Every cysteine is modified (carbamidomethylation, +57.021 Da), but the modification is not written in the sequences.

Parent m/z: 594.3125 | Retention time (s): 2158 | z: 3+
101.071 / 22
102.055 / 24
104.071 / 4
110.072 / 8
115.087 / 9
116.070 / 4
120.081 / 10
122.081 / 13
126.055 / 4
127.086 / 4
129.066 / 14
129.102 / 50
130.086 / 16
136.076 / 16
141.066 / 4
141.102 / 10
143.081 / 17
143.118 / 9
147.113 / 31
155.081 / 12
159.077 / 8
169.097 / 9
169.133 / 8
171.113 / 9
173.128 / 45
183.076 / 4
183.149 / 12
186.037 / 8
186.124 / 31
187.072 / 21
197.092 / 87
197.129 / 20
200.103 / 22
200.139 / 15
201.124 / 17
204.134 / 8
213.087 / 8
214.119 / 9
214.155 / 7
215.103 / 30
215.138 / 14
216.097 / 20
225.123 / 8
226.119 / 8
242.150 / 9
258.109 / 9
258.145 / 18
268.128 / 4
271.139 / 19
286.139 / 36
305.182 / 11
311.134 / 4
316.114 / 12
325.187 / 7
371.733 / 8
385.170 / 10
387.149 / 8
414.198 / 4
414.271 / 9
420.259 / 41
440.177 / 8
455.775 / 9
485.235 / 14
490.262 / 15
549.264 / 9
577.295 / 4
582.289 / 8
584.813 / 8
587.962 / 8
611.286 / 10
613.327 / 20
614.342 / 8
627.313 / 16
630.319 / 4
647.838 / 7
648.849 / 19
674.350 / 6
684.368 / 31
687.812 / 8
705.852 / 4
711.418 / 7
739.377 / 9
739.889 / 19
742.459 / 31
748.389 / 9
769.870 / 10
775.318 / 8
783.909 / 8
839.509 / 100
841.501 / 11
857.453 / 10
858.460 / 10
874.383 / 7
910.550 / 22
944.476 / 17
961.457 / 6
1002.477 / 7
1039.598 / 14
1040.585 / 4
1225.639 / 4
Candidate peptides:
1. (ac)-TAAQAAGEEAPPGVRSVK (99%)
PTMs: acetylation on the N-terminus
Molecular formula: C75H125N23O27
Monoisotopic mass: 1779.9115 Da
Explained intensity: 58%
Cleavages seen: 10 of 17
Species: Homo sapiens
Neutral mass: 1779.916 Da
Order not shown by the fragments: T1-A2, G7-E8, P12-V17
Marked peaks:
y1+ 147.113
y7+ 742.459
y7++ 371.733
y8+ 839.509
y8++ 420.259
y9+ 910.550
y9++ 455.775
y10+ 1039.598
y12++ 613.327
y13++ 648.849
y14++ 684.368
y15++ 748.389
y16++ 783.909
b2+ 215.103
b3+ 286.139
b4+ 414.198
b5+ 485.235
y1-H2O+ 129.102
y1-NH3+ 130.086
y15-NH3++ 739.889
b2-H2O+ 197.092
b3-H2O+ 268.128
a1+ 116.070
a3+ 258.145
int(AA-CO) 115.087
int(PG-CO) 127.086
int(AG) 129.066
int(AP-CO) 141.102
int(AA) 143.081
int(PG) 155.081
int(GE-CO) 159.077
int(AP) 169.097
int(GE) 187.072
int(AQ) 200.103
int(AGE) 258.109
int(AAQ) 271.139
int(GEE) 316.114
int(AGEE) 387.149
imm(Q) 101.071
imm(E) 102.055

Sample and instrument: The sample originates from Homo sapiens. Sample conditions: method: Q Exactive, LC-MS/MS. Digestion of the proteins employed trypsin. The spectra were recorded with HCD fragmentation.